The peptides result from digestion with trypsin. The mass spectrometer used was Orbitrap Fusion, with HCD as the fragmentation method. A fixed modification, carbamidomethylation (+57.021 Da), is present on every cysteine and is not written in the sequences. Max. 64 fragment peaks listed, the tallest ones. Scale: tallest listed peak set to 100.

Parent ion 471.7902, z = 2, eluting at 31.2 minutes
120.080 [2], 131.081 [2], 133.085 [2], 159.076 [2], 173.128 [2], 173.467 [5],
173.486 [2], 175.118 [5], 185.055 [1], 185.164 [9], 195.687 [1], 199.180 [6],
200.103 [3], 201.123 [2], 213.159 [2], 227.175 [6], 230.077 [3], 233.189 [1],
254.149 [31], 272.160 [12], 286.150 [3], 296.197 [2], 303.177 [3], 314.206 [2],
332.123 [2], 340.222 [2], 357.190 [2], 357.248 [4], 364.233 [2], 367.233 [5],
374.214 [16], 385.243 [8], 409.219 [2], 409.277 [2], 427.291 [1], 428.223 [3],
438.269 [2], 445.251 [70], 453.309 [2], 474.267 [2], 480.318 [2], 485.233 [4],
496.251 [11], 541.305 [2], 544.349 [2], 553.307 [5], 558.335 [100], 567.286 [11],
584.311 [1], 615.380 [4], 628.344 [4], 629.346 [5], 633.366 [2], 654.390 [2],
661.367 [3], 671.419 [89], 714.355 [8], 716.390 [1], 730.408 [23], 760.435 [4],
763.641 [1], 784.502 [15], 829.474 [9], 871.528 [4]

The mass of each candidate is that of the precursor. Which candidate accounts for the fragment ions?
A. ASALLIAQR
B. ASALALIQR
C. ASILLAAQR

Answer: C

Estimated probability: 0.99
Peaks accounted for:
- y1, 175.118
- y2, 303.177
- y3, 374.214
- y4, 445.251
- y5, 558.335
- y6, 671.419
- y7, 784.502
- y8, 871.528
- b2, 159.076
- b3, 272.160
- b4, 385.243
- y2-NH3, 286.150
- y3-NH3, 357.190
- y4-NH3, 428.223
- y5-NH3, 541.305
- y6-NH3, 654.390
- b3-H2O, 254.149
- b4-H2O, 367.233
- b5-H2O, 480.318
- a2, 131.081
- a4, 357.248
- internal-SI-CO, 173.128
- internal-IL-CO, 199.180
- internal-AQ, 200.103
- internal-SI, 201.123
- internal-IL, 227.175
- internal-SIL-H2O, 296.197
- internal-SIL, 314.206
- internal-SILL, 427.291